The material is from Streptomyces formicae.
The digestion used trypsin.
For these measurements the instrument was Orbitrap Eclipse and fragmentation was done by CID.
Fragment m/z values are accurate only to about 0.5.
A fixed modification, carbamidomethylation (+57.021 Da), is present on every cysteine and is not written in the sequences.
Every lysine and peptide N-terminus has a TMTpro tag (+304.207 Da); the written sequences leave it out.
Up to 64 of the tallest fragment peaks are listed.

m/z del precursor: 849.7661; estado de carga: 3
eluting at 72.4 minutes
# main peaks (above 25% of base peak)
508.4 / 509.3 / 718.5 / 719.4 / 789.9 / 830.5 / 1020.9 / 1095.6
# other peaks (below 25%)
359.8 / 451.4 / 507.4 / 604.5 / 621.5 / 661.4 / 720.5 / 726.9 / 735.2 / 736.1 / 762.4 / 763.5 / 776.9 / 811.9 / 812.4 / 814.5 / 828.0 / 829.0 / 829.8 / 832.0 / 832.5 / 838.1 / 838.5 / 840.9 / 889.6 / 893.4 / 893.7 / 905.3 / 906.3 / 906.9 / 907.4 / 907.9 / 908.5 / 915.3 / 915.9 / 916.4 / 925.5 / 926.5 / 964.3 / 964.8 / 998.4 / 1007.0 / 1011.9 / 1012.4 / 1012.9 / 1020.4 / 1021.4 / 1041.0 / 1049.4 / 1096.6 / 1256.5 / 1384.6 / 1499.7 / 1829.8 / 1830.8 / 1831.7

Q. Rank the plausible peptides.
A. LDAGTYGLCENCGNPIGK
Confidence: 99%

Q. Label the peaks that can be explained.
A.
m/z 359.8: y4++
m/z 451.4: y1
m/z 508.4: y2
m/z 509.3: y2 M+1
m/z 621.5: y3
m/z 661.4: b4
m/z 718.5: y4
m/z 719.4: y4 M+1
m/z 726.9: y10++
m/z 762.4: b5
m/z 763.5: b5 M+1
m/z 811.9: y12++
m/z 814.5: y5-H2O
m/z 829.8: b12++
m/z 832.5: y5
m/z 889.6: y6
m/z 893.4: y13++
m/z 915.3: b14++
m/z 925.5: b6
m/z 1020.9: b16++
m/z 1049.4: y7 or b17++
m/z 1095.6: b8
m/z 1096.6: b8 M+1
m/z 1384.6: b10
m/z 1829.8: b14
m/z 1830.8: b14 M+1

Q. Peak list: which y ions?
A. y1, y2, y3, y4, y5, y6, y10, y12 and y13.

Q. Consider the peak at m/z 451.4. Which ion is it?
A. That's y1 at m/z 451.4, in other words the last residue (K), charge 1+.

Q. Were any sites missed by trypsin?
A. No site was missed.

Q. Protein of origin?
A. Putative DNA-binding protein (KY5_2055c, A0A291Q6G0), residues 312 to 329.